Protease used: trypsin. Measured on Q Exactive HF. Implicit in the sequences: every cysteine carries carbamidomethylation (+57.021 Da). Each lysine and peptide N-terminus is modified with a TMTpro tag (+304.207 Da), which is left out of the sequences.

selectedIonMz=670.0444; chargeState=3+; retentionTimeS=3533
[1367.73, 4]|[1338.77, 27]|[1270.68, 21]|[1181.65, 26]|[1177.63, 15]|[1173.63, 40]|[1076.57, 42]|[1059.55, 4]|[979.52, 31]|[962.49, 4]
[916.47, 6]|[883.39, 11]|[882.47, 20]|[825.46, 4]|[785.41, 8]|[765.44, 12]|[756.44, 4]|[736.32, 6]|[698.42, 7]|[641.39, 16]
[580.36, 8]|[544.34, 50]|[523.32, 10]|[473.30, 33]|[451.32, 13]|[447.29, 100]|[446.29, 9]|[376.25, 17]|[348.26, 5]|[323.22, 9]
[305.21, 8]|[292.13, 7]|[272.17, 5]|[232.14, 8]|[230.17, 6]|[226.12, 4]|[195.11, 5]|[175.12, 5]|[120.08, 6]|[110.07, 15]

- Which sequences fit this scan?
  AAPPPPPPPPPLESSPR
Conf.: confident, 99%

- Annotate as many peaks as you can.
  b2 = 447.29 | b3 = 544.34 | y10 = 1076.57 | y11 = 1173.63 | y9 = 979.52 | y12 = 1270.68 | y8 = 882.47 | b1 = 376.25 | b4 = 641.39 | tag ion = 305.21 | y7 = 785.41 | a1 = 348.26 | int(PP) = 195.11 | y2 = 272.17 | y1 = 175.12 | y13 = 1367.73 | y9-NH3 = 962.49 | y10-NH3 = 1059.55

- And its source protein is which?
  E3 ubiquitin-protein ligase UBR4 (Ubr4, Q2TL32), residues 606 to 622; number of other genes with the same peptide: 1.